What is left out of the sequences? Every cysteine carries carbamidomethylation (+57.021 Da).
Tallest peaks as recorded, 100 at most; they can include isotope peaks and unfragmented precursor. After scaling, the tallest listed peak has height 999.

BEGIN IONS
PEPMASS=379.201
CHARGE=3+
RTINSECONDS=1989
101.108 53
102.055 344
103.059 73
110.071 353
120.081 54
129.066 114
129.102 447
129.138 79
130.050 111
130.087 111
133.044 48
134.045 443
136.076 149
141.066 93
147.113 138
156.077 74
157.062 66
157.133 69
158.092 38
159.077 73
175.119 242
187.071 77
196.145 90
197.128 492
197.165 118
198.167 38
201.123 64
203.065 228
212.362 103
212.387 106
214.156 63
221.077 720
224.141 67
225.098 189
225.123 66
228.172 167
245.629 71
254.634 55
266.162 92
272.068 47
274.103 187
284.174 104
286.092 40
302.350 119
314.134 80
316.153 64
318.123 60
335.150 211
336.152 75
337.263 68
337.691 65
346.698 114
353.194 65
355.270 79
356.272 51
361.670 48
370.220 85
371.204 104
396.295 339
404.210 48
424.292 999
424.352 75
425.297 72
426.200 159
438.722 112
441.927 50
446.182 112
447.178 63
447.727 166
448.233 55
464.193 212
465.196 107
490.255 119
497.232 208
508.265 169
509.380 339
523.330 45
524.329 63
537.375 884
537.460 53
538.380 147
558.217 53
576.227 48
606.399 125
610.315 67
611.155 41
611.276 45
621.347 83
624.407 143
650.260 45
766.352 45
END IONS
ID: QLSDALHSHK - 99%
Modified residues: none; Backbone bonds with an ion: 8 of 9; Protein: Glycine dehydrogenase (decarboxylating), mitochondrial (GCV2, P49095); Organism: Saccharomyces cerevisiae; Observed mass: 1134.581 Da
Labelled peaks: 101.108: immonium K, 110.071: immonium H, 129.102: y1-H2O, 130.087: y1-NH3, 147.113: y1, 214.156: a2, 224.141: b2-H2O, 225.123: b2-NH3, 245.629: y4-H2O^2, 254.634: y4^2, 266.162: y2-H2O, 274.103: internal SDA, 284.174: y2, 316.153: internal LSD, 337.691: y6-H2O^2, 346.698: y6^2, 353.194: y3-H2O, 371.204: y3, 404.210: y7^2, 426.200: b4-H2O, 438.722: y8-H2O^2, 447.727: y8^2, 448.233: y8^2 13C, 490.255: y4-H2O, 497.232: b5-H2O, 508.265: y4, 610.315: b6-H2O, 621.347: y5

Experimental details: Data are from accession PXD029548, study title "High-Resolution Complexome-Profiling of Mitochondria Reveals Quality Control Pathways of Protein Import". The sample was obtained from Saccharomyces cerevisiae. Complexome profiling of yeast mitochondria: digitonin-solubilised mitochondrial protein assemblies were separated by blue native gel electrophoresis, the gel lane was cryo-sliced into 0.3 mm slices and each slice was analysed by quantitative LC-MS to build abundance-mass profiles for the mitochondrial proteome. The profiles were used to find assemblies and quality-control factors at the protein import gate. The sample: material: isolated mitochondria; extract: digitonin-solubilised protein complexes, blue native gel slice; fraction: gel slice 113. Enzyme: trypsin. Analysis was carried out on Orbitrap Exploris 480.